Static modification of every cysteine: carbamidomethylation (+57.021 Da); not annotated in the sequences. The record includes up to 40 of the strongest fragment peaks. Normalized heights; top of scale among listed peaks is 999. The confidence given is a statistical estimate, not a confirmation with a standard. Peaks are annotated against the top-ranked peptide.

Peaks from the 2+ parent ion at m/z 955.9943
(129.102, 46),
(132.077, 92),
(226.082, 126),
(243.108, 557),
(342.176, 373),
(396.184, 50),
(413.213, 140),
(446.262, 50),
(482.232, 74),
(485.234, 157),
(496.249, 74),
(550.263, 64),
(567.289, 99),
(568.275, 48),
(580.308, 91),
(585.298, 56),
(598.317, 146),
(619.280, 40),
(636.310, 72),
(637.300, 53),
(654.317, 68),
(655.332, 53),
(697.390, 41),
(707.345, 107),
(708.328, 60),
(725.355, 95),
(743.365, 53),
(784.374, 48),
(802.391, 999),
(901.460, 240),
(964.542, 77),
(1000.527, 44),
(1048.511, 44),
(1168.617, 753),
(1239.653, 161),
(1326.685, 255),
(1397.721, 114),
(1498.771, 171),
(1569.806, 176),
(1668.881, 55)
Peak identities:
  226.082 b_2-NH3
  243.108 b_2
  342.176 b_3
  396.184 b_4-NH3
  413.213 b_4
  446.262 y_4
  485.234 int(PSGDK)
  496.249 b_5-H2O
  567.289 b_6-H2O
  568.275 b_6-NH3
  585.298 b_6
  598.317 int(PSGDKI)
  654.317 b_7-H2O
  655.332 y_14-NH3++
  725.355 b_8-H2O
  743.365 b_8
  784.374 y_8-H2O
  802.391 y_8
  901.460 y_9
  1000.527 y_10
  1168.617 y_12
  1239.653 y_13
  1326.685 y_14
  1397.721 y_15
  1498.771 y_16
  1569.806 y_17
  1668.881 y_18
Plausible peptides:
#1 NQVATASAPAVVPSGDKIGE: 99%
PTMs: none
Elemental formula: C81H135N23O30
Monoisotopic mass: 1909.9745 Da
Precursor mass error: -0.2 ppm
Matched intensity: 86%
Cleavages seen: 11 of 19
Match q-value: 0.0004
Neutral mass: 1909.974 Da

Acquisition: Digest: trypsin. How were the ions fragmented? By HCD.